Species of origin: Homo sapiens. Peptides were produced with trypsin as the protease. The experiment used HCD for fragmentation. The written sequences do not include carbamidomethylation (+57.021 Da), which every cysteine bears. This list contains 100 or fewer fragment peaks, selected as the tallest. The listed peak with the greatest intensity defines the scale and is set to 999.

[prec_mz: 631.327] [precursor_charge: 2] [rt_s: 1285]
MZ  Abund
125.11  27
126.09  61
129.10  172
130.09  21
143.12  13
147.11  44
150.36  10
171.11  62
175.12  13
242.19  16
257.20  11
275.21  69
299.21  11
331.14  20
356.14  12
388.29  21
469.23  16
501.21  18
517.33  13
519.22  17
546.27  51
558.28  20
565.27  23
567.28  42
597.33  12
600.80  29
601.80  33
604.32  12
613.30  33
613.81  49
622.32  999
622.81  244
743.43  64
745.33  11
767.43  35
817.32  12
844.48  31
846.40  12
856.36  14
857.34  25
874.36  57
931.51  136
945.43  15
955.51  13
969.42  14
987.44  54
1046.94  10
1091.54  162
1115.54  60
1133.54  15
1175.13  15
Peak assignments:
- y1 +K, 147.11
- y2 +K, 275.21
- y3 +I, 388.29
- y4 +E, 517.33
- y6 +PE, 743.43
- y7 +T, 844.48
- y8 +S, 931.51
- y9 +C, 1091.54
- y9++, 546.27
- b1 +[+42.0106]-K, 171.11
- b2 +C, 331.14
- b4 +ST, 519.22
- b7 +PEE, 874.36
- b8 +I, 987.44
- b9 +K, 1115.54
- b9++, 558.28
- y1-H2O, 129.10
- y1-NH3, 130.09
- y2-H2O, 257.20
- b4-H2O, 501.21
- b7-NH3, 857.34
- a1, 143.12
- p-H2O++, 622.32
- p-NH3++, 622.81
- internal-PEEI, 469.23
Rank 1: [+42.0106]-KCSTPEEIKK
Confidence in the match: 99%
Not ruled out: none close
Elemental formula: C53H92N14O19S
Calculated mass: 1260.6384 Da
Cleavages seen: 8 of 9
Protein: Destrin (DSTN, P60981)
Protein's organism: Homo sapiens
Precursor neutral mass: 1260.639 Da
Order not shown by the fragments: P5-E6